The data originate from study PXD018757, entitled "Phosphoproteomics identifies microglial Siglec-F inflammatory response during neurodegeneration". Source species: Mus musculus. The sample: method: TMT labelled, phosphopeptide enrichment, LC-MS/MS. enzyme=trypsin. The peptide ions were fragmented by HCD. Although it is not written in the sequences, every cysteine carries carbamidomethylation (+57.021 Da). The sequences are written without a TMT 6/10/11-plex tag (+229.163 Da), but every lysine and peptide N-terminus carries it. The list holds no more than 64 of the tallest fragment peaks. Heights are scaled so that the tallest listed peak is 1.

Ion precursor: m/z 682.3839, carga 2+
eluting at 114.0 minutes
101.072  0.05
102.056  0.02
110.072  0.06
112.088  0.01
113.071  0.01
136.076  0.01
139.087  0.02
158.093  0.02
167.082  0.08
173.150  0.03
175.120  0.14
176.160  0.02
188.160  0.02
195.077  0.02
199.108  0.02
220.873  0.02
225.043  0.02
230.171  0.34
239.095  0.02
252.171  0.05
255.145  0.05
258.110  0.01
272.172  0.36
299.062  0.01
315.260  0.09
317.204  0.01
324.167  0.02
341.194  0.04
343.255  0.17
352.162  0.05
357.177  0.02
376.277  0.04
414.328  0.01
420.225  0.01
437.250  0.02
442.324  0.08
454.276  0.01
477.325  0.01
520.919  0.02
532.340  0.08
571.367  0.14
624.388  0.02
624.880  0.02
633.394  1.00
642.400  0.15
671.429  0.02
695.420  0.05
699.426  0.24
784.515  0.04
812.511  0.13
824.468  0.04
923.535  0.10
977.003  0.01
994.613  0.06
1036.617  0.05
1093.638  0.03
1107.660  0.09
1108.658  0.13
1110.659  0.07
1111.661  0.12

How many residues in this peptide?
9 residues in total.

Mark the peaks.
{"175.120": "y1 +R", "272.172": "y2 +P", "343.255": "b1 +L", "442.324": "b2 +V", "571.367": "b3 +E", "699.426": "b4 +Q", "812.511": "b5 +L", "158.093": "y1-NH3", "255.145": "y2-NH3", "341.194": "y3-H3PO4", "454.276": "y4-H3PO4", "324.167": "y5-H2O²⁺", "695.420": "y6-H3PO4", "824.468": "y7-H3PO4", "923.535": "y8-H3PO4", "994.613": "b7-H3PO4", "315.260": "a1", "414.328": "a2", "671.429": "a4", "784.515": "a5", "633.394": "precursor-H3PO4²⁺", "258.110": "int(EQ)", "357.177": "int(VEQ)", "101.072": "imm Q", "102.056": "imm E", "112.088": "imm R-NH3", "230.171": "tag ion"}

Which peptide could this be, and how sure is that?
LVEQLLS[+79.9663]PR
Match probability: 99%
Also possible: nothing close